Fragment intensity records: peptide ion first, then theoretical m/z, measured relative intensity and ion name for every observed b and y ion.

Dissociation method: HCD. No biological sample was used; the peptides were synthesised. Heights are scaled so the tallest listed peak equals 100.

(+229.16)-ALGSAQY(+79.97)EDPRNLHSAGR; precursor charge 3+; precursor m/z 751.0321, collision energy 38
(175.119 2.0) "y1"; (301.207 4.0) "b1"; (390.210 2.0) "y4"; (414.291 4.0) "b2";
(471.313 2.0) "b3"; (504.278 100.0) "y9++"; (527.268 2.0) "y5"; (558.345 3.0) "b4";
(629.382 3.0) "b5"; (640.353 1.0) "y6"; (754.395 3.0) "y7"; (757.441 3.0) "b6";
(1007.549 2.0) "y9"; (1244.540 12.0) "b9"

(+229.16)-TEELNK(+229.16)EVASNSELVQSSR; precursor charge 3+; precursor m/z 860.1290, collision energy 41
(175.119 62.0) "y1"; (262.151 15.0) "y2"; (331.218 37.0) "b1"; (349.183 23.0) "y3";
(460.260 46.0) "b2"; (477.242 25.0) "y4"; (576.310 20.0) "y5"; (587.348 32.0) "b6++";
(589.303 84.0) "b3"; (651.869 100.0) "b7++"; (689.394 45.0) "y6"; (701.403 54.0) "b8++";
(702.387 38.0) "b4"; (736.922 39.0) "b9++"; (780.438 16.0) "b10++"; (816.430 35.0) "b5";
(818.437 15.0) "y7"; (837.459 34.0) "b11++"; (880.975 24.0) "b12++"; (881.978 9.0) "y14++";
(905.469 23.0) "y8"; (939.000 7.0) "y15++"; (945.496 48.0) "b13++"; (995.542 8.0) "y16++";
(1002.039 10.0) "b14++"; (1019.512 19.0) "y9"; (1051.573 4.0) "b15++"; (1060.063 5.0) "y17++";
(1106.544 35.0) "y10"; (1115.602 4.0) "b16++"; (1124.585 5.0) "y18++"; (1177.581 49.0) "y11";
(1202.634 10.0) "b18++"; (1276.649 33.0) "y12"; (1302.731 5.0) "b7"; (1405.692 19.0) "y13"

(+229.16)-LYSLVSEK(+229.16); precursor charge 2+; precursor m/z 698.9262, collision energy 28
(343.254 100.0) "b1"; (376.276 67.0) "y1"; (505.318 27.0) "y2"; (506.318 55.0) "b2";
(592.350 81.0) "y3"; (593.350 44.0) "b3"; (691.419 76.0) "y4"; (706.434 63.0) "b4";
(804.503 25.0) "y5"; (805.502 63.0) "b5"; (891.535 53.0) "y6"; (892.534 32.0) "b6";
(1021.577 21.0) "b7"; (1054.598 52.0) "y7"

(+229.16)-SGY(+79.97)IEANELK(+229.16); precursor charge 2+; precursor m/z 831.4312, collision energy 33
(317.202 39.0) "b1"; (374.224 16.0) "b2"; (376.276 100.0) "y1"; (489.360 55.0) "y2";
(617.253 28.0) "b3"; (618.402 19.0) "y3"; (730.337 18.0) "b4"; (732.445 24.0) "y4";
(803.482 41.0) "y5"; (859.380 33.0) "b5"; (930.417 15.0) "b6"; (932.525 20.0) "y6";
(1044.460 12.0) "b7"; (1173.503 24.0) "b8"; (1286.587 18.0) "b9"; (1288.639 4.0) "y8";
(1345.660 12.0) "y9"

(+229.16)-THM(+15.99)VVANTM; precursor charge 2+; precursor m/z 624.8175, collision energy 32
(150.058 6.0) "y1"; (251.106 19.0) "y2"; (331.218 4.0) "b1"; (357.694 100.0) "b4++";
(365.149 3.0) "y3"; (407.228 50.0) "b5++"; (442.747 25.0) "b6++"; (468.277 32.0) "b2";
(499.768 21.0) "b7++"; (550.292 8.0) "b8++"; (615.312 25.0) "b3"; (714.381 35.0) "b4";
(813.449 42.0) "b5"; (884.486 29.0) "b6"; (998.529 14.0) "b7"

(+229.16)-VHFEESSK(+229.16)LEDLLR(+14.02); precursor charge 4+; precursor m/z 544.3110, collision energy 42
(189.135 37.0) "y1"; (233.652 25.0) "b2++"; (302.219 56.0) "y2"; (307.187 13.0) "b3++";
(329.239 61.0) "b1"; (371.708 17.0) "b4++"; (415.303 24.0) "y3"; (436.229 7.0) "b5++";
(466.298 100.0) "b2"; (521.293 2.0) "y11+++"; (530.330 10.0) "y4"; (565.361 5.0) "y7++";
(608.877 8.0) "y8++"; (613.366 6.0) "b3"; (652.393 18.0) "y9++"; (659.372 9.0) "y5";
(716.914 16.0) "y10++"; (742.409 4.0) "b4"; (772.456 13.0) "y6"; (781.435 11.0) "y11++";
(854.970 4.0) "y12++"

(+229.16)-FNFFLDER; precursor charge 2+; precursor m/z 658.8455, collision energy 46
(175.119 68.0) "y1"; (304.162 100.0) "y2"; (377.239 20.0) "b1"; (419.188 4.0) "y3";
(491.282 48.0) "b2"; (532.273 2.0) "y4"; (638.350 30.0) "b3"; (679.341 3.0) "y5";
(785.418 10.0) "b4"; (826.409 2.0) "y6"; (898.502 1.0) "b5"; (940.452 2.0) "y7";
(1013.529 3.0) "b6"

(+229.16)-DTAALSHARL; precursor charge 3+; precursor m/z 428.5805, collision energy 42
(248.653 15.0) "y4++"; (288.203 6.0) "y2"; (292.169 4.0) "y5++"; (345.197 25.0) "b1";
(359.240 30.0) "y3"; (446.245 67.0) "b2"; (496.299 19.0) "y4"; (517.282 100.0) "b3";
(583.331 40.0) "y5"; (588.319 57.0) "b4"; (696.415 6.0) "y6"; (701.403 4.0) "b5";
(767.452 3.0) "y7"

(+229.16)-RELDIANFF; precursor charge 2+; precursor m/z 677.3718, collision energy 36
(166.086 12.0) "y1"; (313.155 21.0) "y2"; (372.216 100.0) "b4++"; (386.271 4.0) "b1";
(428.758 16.0) "b5++"; (464.277 30.0) "b6++"; (515.314 3.0) "b2"; (521.298 92.0) "b7++";
(594.832 15.0) "b8++"; (628.398 3.0) "b3"; (743.425 35.0) "b4"; (856.509 11.0) "b5";
(927.546 18.0) "b6"; (1041.589 42.0) "b7"; (1188.657 2.0) "b8"

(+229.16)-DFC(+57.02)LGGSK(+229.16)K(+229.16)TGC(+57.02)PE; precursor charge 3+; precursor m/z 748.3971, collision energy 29
(148.060 7.1) "y1"; (245.113 100.0) "y2"; (345.197 96.4) "b1"; (405.144 12.5) "y3";
(492.266 21.4) "b2"; (639.368 10.7) "y7++"; (652.296 26.8) "b3"; (662.360 17.9) "b8++";
(682.884 12.5) "y8++"; (711.395 21.4) "y9++"; (739.906 48.2) "y10++"; (765.380 16.1) "b4";
(796.448 16.1) "y11++"; (822.402 10.7) "b5"; (840.989 8.9) "b9++"; (876.463 26.8) "y12++";
(879.423 5.4) "b6"; (920.024 7.1) "b11++"; (920.471 12.5) "y6"; (949.997 37.5) "y13++";
(966.455 5.4) "b7"; (1000.039 16.1) "b12++"

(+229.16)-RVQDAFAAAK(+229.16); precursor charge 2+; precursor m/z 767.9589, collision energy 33
(376.276 39.0) "y1"; (386.271 17.0) "b1"; (447.313 18.0) "y2"; (485.340 4.0) "b2";
(518.350 11.0) "y3"; (589.387 8.0) "y4"; (613.398 4.0) "b3"; (728.425 100.0) "b4";
(736.456 16.0) "y5"; (799.462 5.0) "b5"; (807.493 87.0) "y6"; (922.520 4.0) "y7";
(1017.568 5.0) "b7"; (1050.578 6.0) "y8"; (1088.605 6.0) "b8"; (1149.646 13.0) "y9";
(1159.642 10.0) "b9"